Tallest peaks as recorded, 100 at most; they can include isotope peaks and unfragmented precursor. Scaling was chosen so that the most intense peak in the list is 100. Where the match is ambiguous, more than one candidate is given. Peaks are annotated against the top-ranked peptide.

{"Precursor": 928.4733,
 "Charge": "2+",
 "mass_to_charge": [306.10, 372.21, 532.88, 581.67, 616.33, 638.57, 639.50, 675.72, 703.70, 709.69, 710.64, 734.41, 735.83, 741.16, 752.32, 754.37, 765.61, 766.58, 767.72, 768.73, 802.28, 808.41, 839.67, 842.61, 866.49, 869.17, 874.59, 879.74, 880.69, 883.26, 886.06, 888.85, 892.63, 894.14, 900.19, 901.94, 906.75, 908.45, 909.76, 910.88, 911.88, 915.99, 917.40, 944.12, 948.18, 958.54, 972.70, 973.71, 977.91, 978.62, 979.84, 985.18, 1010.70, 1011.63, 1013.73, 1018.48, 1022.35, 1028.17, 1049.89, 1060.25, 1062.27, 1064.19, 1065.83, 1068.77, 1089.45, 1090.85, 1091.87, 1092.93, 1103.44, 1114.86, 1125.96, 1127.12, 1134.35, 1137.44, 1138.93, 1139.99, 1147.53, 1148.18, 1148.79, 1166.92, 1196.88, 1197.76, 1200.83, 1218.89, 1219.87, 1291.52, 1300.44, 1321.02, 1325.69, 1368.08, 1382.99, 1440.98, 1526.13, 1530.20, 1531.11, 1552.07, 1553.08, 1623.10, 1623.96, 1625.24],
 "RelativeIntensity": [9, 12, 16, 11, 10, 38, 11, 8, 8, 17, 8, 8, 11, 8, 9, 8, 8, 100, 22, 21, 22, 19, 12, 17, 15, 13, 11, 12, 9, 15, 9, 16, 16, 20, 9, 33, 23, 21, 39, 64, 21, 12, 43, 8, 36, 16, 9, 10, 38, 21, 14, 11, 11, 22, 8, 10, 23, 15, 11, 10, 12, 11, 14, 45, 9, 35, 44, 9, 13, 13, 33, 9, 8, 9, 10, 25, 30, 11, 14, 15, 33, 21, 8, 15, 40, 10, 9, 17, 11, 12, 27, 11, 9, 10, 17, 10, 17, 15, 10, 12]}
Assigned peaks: 766.58 is y(8)+, 638.57 is y(6)+, 977.91 is b(9)+, 1090.85 is b(10)+, 1196.88 is y(12)+, 1125.96 is y(11)+, 1382.99 is y(13)+, 767.72 is y(8)+ isotope, 1197.76 is y(12)+ isotope, 709.69 is y(7)+, 1218.89 is b(12)+, 1623.10 is b(16)+, 879.74 is y(9)+, 1010.70 is y(10)+, 581.67 is y(5)+, 639.50 is y(6)+ isotope, 1623.96 is b(16)+ isotope, 1530.20 is y(14)+, 1552.07 is b(15)+, 900.19 is y(17)++, 1127.12 is y(11)+ isotope, 880.69 is y(9)+ isotope, 703.70 is a(7)+, 710.64 is y(7)+ isotope, 1200.83 is b(12)-H2O+, 765.61 is y(14)++
Candidate: GGLVFWADMIGAGYIASK
Estimated probability: 0.99
Modifications: none; Formula: C87H130N20O23S; Calculated monoisotopic mass: 1854.9338 Da; Intensity explained: 30%; Cleavages seen: 13 of 17; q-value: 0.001; Observed mass: 1854.932 Da; Order taken from the database: G2-V4, Y14-I15, S17-K18

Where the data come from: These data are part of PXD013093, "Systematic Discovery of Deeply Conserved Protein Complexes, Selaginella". Organism: Selaginella moellendorffii. Conditions of this sample: run type: fraction series; material: green tissue; extract: native protein extract, size exclusion chromatography; fraction: SEC fraction 40. Digestion of the proteins employed trypsin. The instrument in this experiment was Orbitrap Fusion Lumos. Fragment tolerance: 0.5 m/z.